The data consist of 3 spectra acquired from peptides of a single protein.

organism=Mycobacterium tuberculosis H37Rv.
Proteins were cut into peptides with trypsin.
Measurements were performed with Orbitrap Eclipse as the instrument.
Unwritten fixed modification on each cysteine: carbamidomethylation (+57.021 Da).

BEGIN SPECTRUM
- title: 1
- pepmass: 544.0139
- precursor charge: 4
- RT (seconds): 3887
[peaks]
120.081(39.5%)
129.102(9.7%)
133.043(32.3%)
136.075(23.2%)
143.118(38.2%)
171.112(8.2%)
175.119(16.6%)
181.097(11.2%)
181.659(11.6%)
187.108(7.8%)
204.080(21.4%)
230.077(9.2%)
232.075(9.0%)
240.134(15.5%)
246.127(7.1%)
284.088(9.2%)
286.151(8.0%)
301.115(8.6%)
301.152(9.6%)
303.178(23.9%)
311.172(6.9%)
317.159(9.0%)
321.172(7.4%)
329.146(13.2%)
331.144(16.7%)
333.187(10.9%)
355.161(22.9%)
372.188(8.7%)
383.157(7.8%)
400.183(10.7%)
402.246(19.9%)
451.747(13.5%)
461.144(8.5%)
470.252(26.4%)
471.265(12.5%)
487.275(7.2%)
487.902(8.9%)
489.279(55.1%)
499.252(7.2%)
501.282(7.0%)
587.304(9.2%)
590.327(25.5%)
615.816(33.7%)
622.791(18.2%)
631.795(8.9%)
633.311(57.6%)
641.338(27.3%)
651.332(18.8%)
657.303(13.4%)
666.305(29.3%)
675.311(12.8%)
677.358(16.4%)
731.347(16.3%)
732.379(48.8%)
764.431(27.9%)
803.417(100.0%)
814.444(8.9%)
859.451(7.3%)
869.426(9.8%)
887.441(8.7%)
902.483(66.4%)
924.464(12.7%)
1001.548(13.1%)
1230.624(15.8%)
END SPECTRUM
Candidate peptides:
1. EGDVLVHHPYDSFSTSVQR, very strong, 99%
Assignments:
489.279 y(4)
120.081 F immonium
666.305 b(12)-H2O²⁺
590.327 y(5)
303.178 y(2)
136.075 Y immonium
402.246 y(3)
622.791 b(11)-H2O²⁺
175.119 y(1)
677.358 y(6)
675.311 b(12)²⁺
471.265 y(4)-H2O
869.426 b(8)-H2O
284.088 b(3)-H2O
631.795 b(11)²⁺
887.441 b(8)
286.151 y(2)-NH3
383.157 b(4)-H2O
487.275 internal LVHH
Likely also present: GLCAGGDVVAVYHSAR [z=3] - b(2) 171.112, b(3) 331.144, y(3) 333.187, y(5) 633.311, y(6) 732.379, y(7) 803.417, y(8) 902.483, y(9) 1001.548, y(12) 1230.624

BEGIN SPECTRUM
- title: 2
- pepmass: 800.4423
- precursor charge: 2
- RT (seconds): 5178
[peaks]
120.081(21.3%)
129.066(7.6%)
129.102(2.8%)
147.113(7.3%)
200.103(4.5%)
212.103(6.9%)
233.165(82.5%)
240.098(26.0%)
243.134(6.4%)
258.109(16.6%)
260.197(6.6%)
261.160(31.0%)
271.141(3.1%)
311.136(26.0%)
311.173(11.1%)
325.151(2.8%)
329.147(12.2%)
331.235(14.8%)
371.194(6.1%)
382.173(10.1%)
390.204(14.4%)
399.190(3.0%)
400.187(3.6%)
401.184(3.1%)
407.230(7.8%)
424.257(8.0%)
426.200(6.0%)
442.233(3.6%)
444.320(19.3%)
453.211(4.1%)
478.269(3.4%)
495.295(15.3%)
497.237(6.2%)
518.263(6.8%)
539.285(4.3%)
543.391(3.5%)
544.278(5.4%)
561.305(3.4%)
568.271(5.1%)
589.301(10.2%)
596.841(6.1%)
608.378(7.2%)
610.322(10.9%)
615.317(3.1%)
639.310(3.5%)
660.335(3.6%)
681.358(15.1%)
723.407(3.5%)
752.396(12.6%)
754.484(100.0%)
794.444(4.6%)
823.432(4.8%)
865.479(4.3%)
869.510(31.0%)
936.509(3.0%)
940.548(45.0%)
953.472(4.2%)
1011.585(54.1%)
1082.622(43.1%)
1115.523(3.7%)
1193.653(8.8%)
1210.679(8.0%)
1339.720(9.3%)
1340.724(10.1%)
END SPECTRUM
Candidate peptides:
1. FIEQAAADPNVLAIK, very strong, 99%
Assignments:
754.484 y(7)
233.165 a(2)
1011.585 y(10)
940.548 y(9)
1082.622 y(11)
261.160 b(2)
869.510 y(8)
311.136 internal EQA-H2O
240.098 internal EQ-H2O
120.081 F immonium
444.320 y(4)
258.109 internal EQ
495.295 internal PNVLA
331.235 y(3)
390.204 b(3)
329.147 internal EQA
311.173 internal PNV
589.301 b(5)
1340.724 y(13)+i
1339.720 y(13)
1193.653 y(12)-NH3
1210.679 y(12)
424.257 internal PNVL
147.113 y(1)
608.378 internal PNVLAI
212.103 internal PN
518.263 b(4)
260.197 y(2)
243.134 internal IE
596.841 y(12)-H2O²⁺
371.194 internal IEQ
426.200 internal DPNV
200.103 internal QA
442.233 internal IEQA
660.335 b(6)
400.187 internal EQAA
543.391 y(5)
561.305 a(5)
271.141 internal QAA
129.102 y(1)-H2O

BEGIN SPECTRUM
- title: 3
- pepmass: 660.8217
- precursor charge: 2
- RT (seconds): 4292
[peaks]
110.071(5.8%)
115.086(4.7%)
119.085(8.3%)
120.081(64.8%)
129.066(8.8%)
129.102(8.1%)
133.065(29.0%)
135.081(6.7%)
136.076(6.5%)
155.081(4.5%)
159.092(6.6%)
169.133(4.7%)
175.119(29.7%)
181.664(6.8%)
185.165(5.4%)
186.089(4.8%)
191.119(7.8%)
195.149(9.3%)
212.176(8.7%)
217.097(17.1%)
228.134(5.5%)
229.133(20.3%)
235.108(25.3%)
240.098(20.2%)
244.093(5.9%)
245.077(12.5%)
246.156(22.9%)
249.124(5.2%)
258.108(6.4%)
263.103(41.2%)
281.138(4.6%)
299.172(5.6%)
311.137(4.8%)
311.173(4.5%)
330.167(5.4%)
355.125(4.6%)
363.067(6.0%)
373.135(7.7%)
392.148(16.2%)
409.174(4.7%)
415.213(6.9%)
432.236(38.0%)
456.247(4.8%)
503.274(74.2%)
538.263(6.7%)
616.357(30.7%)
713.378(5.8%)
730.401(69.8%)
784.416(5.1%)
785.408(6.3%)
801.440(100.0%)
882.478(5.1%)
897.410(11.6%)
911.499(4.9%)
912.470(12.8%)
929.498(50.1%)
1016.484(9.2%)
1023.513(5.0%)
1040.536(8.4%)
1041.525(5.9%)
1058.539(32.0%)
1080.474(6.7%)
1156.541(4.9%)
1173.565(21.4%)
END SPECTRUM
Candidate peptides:
1. FDEQANIAWAR, very strong, 99%
Assignments:
801.440 y(7)
503.274 y(4)
730.401 y(6)
120.081 F immonium
929.498 y(8)
263.103 b(2)
432.236 y(3)
1058.539 y(9)
616.357 y(5)
175.119 y(1)
235.108 a(2)
246.156 y(2)
1173.565 y(10)
229.133 y(2)-NH3
240.098 internal EQ-H2O
392.148 b(3)
912.470 y(8)-NH3
245.077 internal DE
1040.536 y(9)-H2O
373.135 internal DEQ
415.213 y(3)-NH3
159.092 W immonium
258.108 internal EQ
713.378 y(6)-NH3
299.172 internal ANI
228.134 internal NI
784.416 y(7)-NH3
1156.541 y(10)-NH3
186.089 internal AN
355.125 internal DEQ-H2O

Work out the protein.
Polyphosphate kinase (ppk, P9WHV9).

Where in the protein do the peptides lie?
EGDVLVHHPYDSFSTSVQR (393-411), FIEQAAADPNVLAIK (412-426), FDEQANIAWAR (462-472).

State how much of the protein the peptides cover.
Coverage = 45/742 residues = 6%.